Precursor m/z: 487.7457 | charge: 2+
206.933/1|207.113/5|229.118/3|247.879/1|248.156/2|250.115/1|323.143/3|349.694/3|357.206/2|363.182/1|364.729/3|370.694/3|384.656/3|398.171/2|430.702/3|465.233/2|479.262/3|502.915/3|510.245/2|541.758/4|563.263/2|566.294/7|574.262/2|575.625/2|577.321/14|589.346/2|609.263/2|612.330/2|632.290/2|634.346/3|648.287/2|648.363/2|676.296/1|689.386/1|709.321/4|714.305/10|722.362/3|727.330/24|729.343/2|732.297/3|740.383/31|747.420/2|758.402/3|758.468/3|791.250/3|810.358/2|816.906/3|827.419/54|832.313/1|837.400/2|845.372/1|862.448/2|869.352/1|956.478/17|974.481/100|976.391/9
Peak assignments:
248.156 y(2)
363.182 y(3)
577.321 y(4)
740.383 y(5)
370.694 y(5)++
827.419 y(6)
398.171 b(3)
727.330 b(5)
722.362 y(5)-H2O
709.321 b(5)-H2O
810.358 b(6)-H2O
207.113 a(2)
974.481 p
465.233 int. SYK(hib)
Candidates: {"FSYK(hib)DTK": "85%", "another sequence or form": "15%"}
Mods: hydroxyisobutyrylation on K4
Monoisotopic mass: 973.4757 Da
Bond coverage: 5 of 6
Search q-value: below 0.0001
Neutral mass: 973.477 Da

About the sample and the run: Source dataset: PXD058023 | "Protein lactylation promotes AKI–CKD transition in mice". Sample: Mus musculus. The sample: material: kidney. Digestion protease: trypsin. Data acquired on timsTOF Pro. Note that fragments of known charge are reported as if singly charged.